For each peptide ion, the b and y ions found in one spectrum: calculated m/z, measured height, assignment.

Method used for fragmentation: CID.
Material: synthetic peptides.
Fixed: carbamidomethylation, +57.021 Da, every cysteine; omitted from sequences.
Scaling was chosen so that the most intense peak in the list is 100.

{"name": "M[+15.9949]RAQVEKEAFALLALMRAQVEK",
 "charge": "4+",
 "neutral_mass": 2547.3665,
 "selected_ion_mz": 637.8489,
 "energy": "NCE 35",
 "mzs": [845.471, 780.950, 745.432, 731.350, 606.992, 909.519, 909.984, 602.308, 671.897, 725.391, 725.405, 695.861, 503.239, 503.282, 574.320, 530.266, 752.403, 787.922, 523.295, 494.748, 974.545, 603.800, 859.445, 579.837, 861.461, 844.464, 682.704, 682.719, 801.118, 801.428, 659.025, 1045.582, 1087.582, 1087.604, 758.413, 988.488, 1023.553, 1023.574, 730.421, 375.181, 375.224, 563.312, 487.776, 974.040, 649.696, 1158.666, 276.155, 988.034, 430.226, 330.168, 244.145, 525.617, 287.153, 287.663, 639.319, 431.234, 497.290, 1137.116, 304.144, 366.179, 448.267, 501.938, 1059.525, 464.243, 1271.750, 424.588, 252.123, 252.145, 301.658, 325.520, 426.548, 349.199, 365.714, 1206.594, 1342.787, 1277.631, 1201.638, 1574.836, 1123.122, 1489.856],
 "intensities": [100, 82, 63, 47, 35, 29, 29, 24, 23, 21, 21, 18, 17, 17, 14, 14, 14, 13, 13, 12, 12, 12, 11, 11, 10, 9, 8, 8, 8, 8, 8, 8, 8, 8, 7, 7, 6, 6, 6, 6, 6, 5, 4, 4, 4, 3, 3, 3, 2, 2, 2, 2, 2, 2, 2, 2, 2, 2, 2, 1, 1, 1, 1, 1, 1, 1, 1, 1, 1, 1, 1, 1, 1, 1, 1, 1, 1, 1, 1, 1],
 "ion": ["y15++", "y14++", "y13++", "b6", "b16+++", "y16++", "b16++", "b5", "y12++", "b19+++", "y19+++", "b12++", "b4", "y4", "y5", "b9++", "b13++", "b14++", "y9++", "b8++", "y8", "b10++", "b7", "y10++", "y7", "b15++", "b18+++", "y18+++", "y21+++", "b21+++", "b17+++", "y9", "b19++", "y19++", "b20+++", "b8", "b18++", "y18++", "y6", "b3", "y3", "b15+++", "y8++", "y17++", "y17+++", "y10", "y2", "b17++", "b7++", "b8+++", "y6+++", "b14+++", "b7+++", "y5++", "b11++", "y7++", "y13+++", "b20++", "b2", "b6++", "y12+++", "b13+++", "b9", "b12+++", "y11", "y11+++", "b4++", "y4++", "b5++", "y8+++", "b11+++", "y9+++", "y6++", "b10", "y12", "b11", "b21++", "b14", "y20++", "y13"]}

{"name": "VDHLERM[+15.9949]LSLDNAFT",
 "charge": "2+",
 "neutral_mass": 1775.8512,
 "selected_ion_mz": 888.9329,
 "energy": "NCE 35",
 "mzs": [755.870, 829.404, 1210.625, 1010.509, 720.351, 1325.652, 781.885, 663.330, 1097.541, 750.389, 549.274, 767.357, 880.441, 1312.620, 1510.732, 1183.578, 594.288, 680.325, 605.816, 839.399, 567.241, 352.162, 897.425, 1439.695, 465.246, 1425.704, 1027.476, 452.214, 713.356, 505.758, 449.216, 267.134, 592.292, 338.171, 1562.763, 1657.800, 1677.790],
 "intensities": [100, 82, 14, 13, 13, 8, 7, 6, 5, 3, 3, 2, 2, 2, 2, 2, 2, 2, 1, 1, 1, 1, 1, 1, 1, 1, 1, 1, 1, 1, 1, 1, 1, 1, 1, 1, 1],
 "ion": ["b13++", "b14++", "b10", "b8", "b12++", "b11", "y13++", "b11++", "b9", "b6", "b9++", "y7", "y8", "y11", "b13", "y10", "b5", "y6", "b10++", "y14++", "y5", "b3", "b7", "b12", "b4", "y12", "y9", "y4", "y12++", "b8++", "b7++", "y2", "y10++", "y3", "y13", "b14", "y14"]}

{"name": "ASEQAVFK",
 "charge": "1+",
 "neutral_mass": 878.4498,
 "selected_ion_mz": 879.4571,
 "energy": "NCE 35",
 "mzs": [586.283, 487.215, 733.352, 393.250, 592.345, 464.287, 416.178, 721.388, 294.181, 808.420, 288.119],
 "intensities": [100, 60, 56, 31, 28, 25, 17, 13, 11, 3, 3],
 "ion": ["b6", "b5", "b7", "y3", "y5", "y4", "b4", "y6", "y2", "y7", "b3"]}

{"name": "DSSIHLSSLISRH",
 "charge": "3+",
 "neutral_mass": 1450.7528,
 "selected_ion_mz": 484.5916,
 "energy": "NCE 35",
 "mzs": [625.354, 625.378, 399.210, 512.294, 525.296, 581.838, 456.767, 648.849, 400.225, 256.651, 940.473, 156.077, 470.740, 827.389, 313.193, 356.709, 203.066, 668.870, 312.178, 540.241, 740.357, 799.442, 712.410, 527.282, 414.198, 653.325, 370.682, 570.798, 403.182, 200.109, 912.526, 290.098, 1053.557, 327.166, 1049.585],
 "intensities": [100, 100, 64, 52, 43, 28, 27, 19, 16, 15, 13, 10, 9, 9, 7, 6, 6, 5, 5, 5, 5, 4, 4, 3, 3, 3, 3, 2, 2, 2, 2, 2, 1, 1, 1],
 "ion": ["y11++", "y5", "y3", "y4", "y9++", "y10++", "y8++", "b12++", "y7++", "y4++", "b9", "y1", "b9++", "b8", "y5++", "y6++", "b2", "y12++", "y2", "b5", "b7", "y7", "y6", "b10++", "b8++", "b6", "b7++", "b11++", "b4", "y3++", "y8", "b3", "b10", "b6++", "y9"]}

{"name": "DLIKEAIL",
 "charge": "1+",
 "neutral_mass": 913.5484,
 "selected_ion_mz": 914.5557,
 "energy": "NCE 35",
 "mzs": [783.461, 670.377, 599.340, 799.529, 573.361, 470.297, 686.445, 342.202, 445.266, 316.223],
 "intensities": [100, 27, 9, 6, 6, 5, 5, 2, 1, 1],
 "ion": ["b7", "b6", "b5", "y7", "y5", "b4", "y6", "b3", "y4", "y3"]}

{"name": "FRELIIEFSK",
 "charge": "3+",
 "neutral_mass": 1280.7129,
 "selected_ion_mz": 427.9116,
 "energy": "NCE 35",
 "mzs": [623.340, 312.174, 330.197, 659.388, 510.256, 386.739, 546.303, 381.213, 451.261, 368.716, 772.472, 304.177, 736.424, 255.632, 568.311, 433.219, 234.145, 524.795, 147.113, 567.830, 217.113, 901.514, 191.110, 489.779],
 "intensities": [100, 96, 67, 65, 61, 34, 34, 22, 15, 9, 5, 4, 4, 4, 2, 2, 2, 2, 2, 1, 1, 1, 1, 1],
 "ion": ["y5", "y5++", "b5++", "b5", "y4", "b6++", "b4", "y3", "b7++", "y6++", "b6", "b2", "y6", "y4++", "b9++", "b3", "y2", "b8++", "y1", "y9++", "b3++", "b7", "y3++", "y8++"]}

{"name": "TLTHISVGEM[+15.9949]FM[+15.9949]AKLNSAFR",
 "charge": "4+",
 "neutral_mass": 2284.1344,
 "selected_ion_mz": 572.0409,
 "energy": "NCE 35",
 "mzs": [674.331, 767.363, 600.813, 527.279, 449.890, 752.430, 543.268, 611.639, 453.761, 728.703, 511.911, 469.751, 480.257, 602.636, 400.878, 594.299, 938.494, 653.362, 809.452, 738.852, 816.897, 725.839, 860.413, 215.139, 707.383, 704.348, 616.803, 631.646, 690.320, 393.224, 789.886, 916.955, 566.330, 327.184, 655.325, 322.187, 657.326, 418.243, 846.428, 227.126, 376.719, 526.927, 405.229, 564.621, 316.187, 453.246, 354.195, 283.668, 492.904, 903.450, 946.966, 240.632, 1085.530, 302.843, 906.516, 175.119, 197.116, 279.164, 835.478, 985.485, 982.484, 1056.019, 1053.551, 1200.619, 1379.633, 573.945, 1036.009],
 "intensities": [100, 83, 82, 79, 64, 54, 52, 42, 39, 38, 38, 30, 29, 26, 25, 24, 24, 23, 21, 21, 20, 19, 19, 19, 18, 14, 13, 13, 13, 12, 12, 12, 12, 11, 11, 10, 10, 10, 9, 9, 9, 8, 7, 7, 5, 5, 5, 5, 5, 4, 4, 4, 4, 4, 3, 3, 3, 2, 2, 2, 2, 1, 1, 1, 1, 1, 1],
 "ion": ["y11++", "y13++", "y10++", "y9++", "y11+++", "b7", "b10++", "y16+++", "y8++", "y19+++", "y13+++", "b9++", "y4", "b16+++", "y10+++", "y5", "b9", "b6", "b8", "y12++", "y14++", "b13++", "y15++", "b2", "y6", "b19+++", "b11++", "b17+++", "b12++", "y3", "b14++", "y16++", "b5", "b6++", "b18+++", "y2", "y17+++", "y7++", "b15++", "b4++", "b7++", "b14+++", "b8++", "b15+++", "b3", "b4", "y6++", "b5++", "y12+++", "b16++", "b17++", "y4++", "b10", "y8+++", "y8", "y1", "y3++", "y7+++", "y7", "y17++", "b18++", "b19++", "y9", "y10", "b12", "y15+++", "y18++"]}

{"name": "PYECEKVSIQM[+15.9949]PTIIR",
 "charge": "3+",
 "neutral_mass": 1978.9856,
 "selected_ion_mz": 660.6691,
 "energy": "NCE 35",
 "mzs": [860.442, 599.388, 795.921, 941.974, 746.423, 874.482, 617.792, 715.905, 691.310, 550.197, 261.123, 1074.598, 679.239, 390.166, 373.715, 807.334, 1173.666, 1106.519, 587.337, 494.286, 906.403, 553.763, 437.744, 401.287, 993.435, 502.335, 300.197, 987.566, 497.221, 1234.577, 288.203, 903.444, 739.836, 846.902, 201.147, 1381.613, 1478.665],
 "intensities": [100, 94, 79, 48, 30, 25, 24, 22, 22, 18, 15, 13, 12, 12, 11, 10, 9, 8, 8, 8, 8, 8, 8, 7, 7, 6, 5, 5, 5, 4, 4, 3, 3, 2, 2, 1, 1],
 "ion": ["y14++", "y5", "y13++", "y15++", "y6", "y7", "b10++", "y12++", "b11++", "b4", "b2", "y9", "b5", "b3", "y6++", "b6", "y10", "b9", "y10++", "y8++", "b7", "b9++", "y7++", "y3", "b8", "y4", "y5++", "y8", "b8++", "b10", "y2", "b15++", "b12++", "b14++", "y3++", "b11", "b12"]}